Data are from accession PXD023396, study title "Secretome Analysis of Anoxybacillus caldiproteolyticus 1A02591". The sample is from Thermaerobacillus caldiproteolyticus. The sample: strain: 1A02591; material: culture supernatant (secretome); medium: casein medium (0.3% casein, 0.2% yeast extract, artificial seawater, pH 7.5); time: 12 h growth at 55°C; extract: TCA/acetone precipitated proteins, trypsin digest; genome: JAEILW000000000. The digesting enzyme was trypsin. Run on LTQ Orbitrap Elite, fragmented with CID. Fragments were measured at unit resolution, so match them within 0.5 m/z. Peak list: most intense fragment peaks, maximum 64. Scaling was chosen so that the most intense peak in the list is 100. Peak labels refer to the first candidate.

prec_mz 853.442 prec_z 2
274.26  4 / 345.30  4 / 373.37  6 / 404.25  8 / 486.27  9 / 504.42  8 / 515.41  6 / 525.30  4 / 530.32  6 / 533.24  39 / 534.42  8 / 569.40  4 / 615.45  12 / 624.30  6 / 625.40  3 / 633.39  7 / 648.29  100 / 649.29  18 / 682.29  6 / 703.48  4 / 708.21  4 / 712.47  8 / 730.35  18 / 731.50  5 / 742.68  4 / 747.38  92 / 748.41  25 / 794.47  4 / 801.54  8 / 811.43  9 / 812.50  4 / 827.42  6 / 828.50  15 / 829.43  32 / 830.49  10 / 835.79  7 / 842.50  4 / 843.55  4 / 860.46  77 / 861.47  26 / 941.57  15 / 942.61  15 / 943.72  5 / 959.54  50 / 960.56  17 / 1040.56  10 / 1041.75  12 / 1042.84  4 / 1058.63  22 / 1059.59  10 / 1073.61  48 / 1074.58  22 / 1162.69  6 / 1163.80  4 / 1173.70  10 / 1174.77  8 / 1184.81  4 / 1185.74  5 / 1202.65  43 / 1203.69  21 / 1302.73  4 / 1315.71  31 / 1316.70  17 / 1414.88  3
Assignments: y5 648.29, y6 or b7 747.38, y7 860.46, y8 959.54, y9 1073.61, y10 1202.65, y4 533.24, b8-NH3 829.43, y11 1315.71, y7 iso1 861.47, b10 1058.63, y9 iso1 1074.58, y10 iso1 1203.69, b7-NH3 or y6-NH3 730.35, y5 iso1 649.29, y11 iso1 1316.70, y8 iso1 960.56, b8-H2O 828.50, b9-NH3 or y8-NH3 942.61, b9-H2O or y8-H2O 941.57, b6-H2O 615.45, b11 1173.70, b10-H2O 1040.56, b10 iso1 1059.59, b8-NH3 iso1 830.49, b5-H2O 486.27, y3 404.25, b11 iso1 1174.77, b5 504.42, y4 iso1 534.42, b6 633.39, y4-H2O 515.41, y10-NH3 1185.74, b12 1302.73, y7-H2O 842.50, b3-H2O 274.26, y12 1414.88
Suggested sequence: FGSVLENVIVDEQTR
Estimated probability: 0.99
Monoisotopic mass: 1704.8683 Da | Matched intensity: 84% | Backbone bonds with an ion: 9 of 14 | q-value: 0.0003 | Taxon: Thermaerobacillus caldiproteolyticus | Stretches of unproven order: F1-S3, I9-V10, Q13-R15